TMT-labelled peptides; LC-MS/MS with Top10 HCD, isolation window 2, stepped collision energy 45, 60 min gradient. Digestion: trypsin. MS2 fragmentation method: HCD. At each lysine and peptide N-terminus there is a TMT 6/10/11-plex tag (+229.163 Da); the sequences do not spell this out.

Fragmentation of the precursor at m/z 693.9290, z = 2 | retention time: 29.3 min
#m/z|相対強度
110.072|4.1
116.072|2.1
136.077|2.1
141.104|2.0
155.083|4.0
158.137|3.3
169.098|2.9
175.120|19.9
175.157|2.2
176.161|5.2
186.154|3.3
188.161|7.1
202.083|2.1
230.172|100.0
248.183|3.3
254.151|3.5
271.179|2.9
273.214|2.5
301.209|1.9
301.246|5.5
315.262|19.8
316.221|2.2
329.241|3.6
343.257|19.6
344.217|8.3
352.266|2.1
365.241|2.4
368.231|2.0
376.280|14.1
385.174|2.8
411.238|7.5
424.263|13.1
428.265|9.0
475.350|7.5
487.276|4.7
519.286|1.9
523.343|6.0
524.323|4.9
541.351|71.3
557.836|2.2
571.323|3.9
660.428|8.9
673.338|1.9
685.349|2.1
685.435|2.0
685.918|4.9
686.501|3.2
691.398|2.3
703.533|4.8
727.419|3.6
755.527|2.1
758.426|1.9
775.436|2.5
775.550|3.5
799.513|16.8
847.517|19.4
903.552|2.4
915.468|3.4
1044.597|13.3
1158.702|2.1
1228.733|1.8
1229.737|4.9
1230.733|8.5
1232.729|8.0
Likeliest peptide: LPATDGQVK [0.98]
Modified residues: only the fixed ones; Formula: C56[13C]8H109N13[15N]2O18; Theoretical neutral mass: 1385.8284 Da; Error: +10.8 ppm; Explained intensity: 37%; Bonds covered: 4 of 8; Measured neutral mass: 1385.843 Da; Stretches of unproven order: P2-D5, G6-Q7
Peak identities: 230.172 = intact tag; 315.262 = a1; 343.257 = b1; 376.280 = y1; 1044.597 = y8; 660.428 = y4; 475.350 = y2; 727.419 = b5; 758.426 = y5-NH3